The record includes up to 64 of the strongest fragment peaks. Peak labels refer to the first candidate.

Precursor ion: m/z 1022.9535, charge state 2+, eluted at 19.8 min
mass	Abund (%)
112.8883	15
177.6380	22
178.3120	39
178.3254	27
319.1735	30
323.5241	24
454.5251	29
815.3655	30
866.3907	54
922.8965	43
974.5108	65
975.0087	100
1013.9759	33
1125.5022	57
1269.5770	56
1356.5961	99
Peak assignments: 319.17 is y3 +GSR, 866.39 is y10, 1125.50 is y13 +STA, 1269.58 is y15 +GS, 1356.60 is y16 +S, 815.37 is y19++ +SDA, 922.90 is y22++ +TGG
Candidate peptides:
* SLTGGSDASGSSTAGSSGATSGSR (fairly high, 90%)
Modifications: none; Elemental formula: C76H129N27O39; Calculated monoisotopic mass: 2043.8941 Da; Intensity explained: 51%; Bond coverage: 7 of 23; Species: Rhodotorula toruloides; Neutral mass: 2043.892 Da

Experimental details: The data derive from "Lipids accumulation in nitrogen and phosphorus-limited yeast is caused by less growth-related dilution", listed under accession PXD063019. The study covers Yarrowia lipolytica and Rhodotorula toruloides. Recorded for this sample: strain: IFO0880; material: cells; method: label-free data-dependent acquisition, Orbitrap Fusion Lumos. Peptides were produced with trypsin as the protease. Peptide fragmentation: HCD.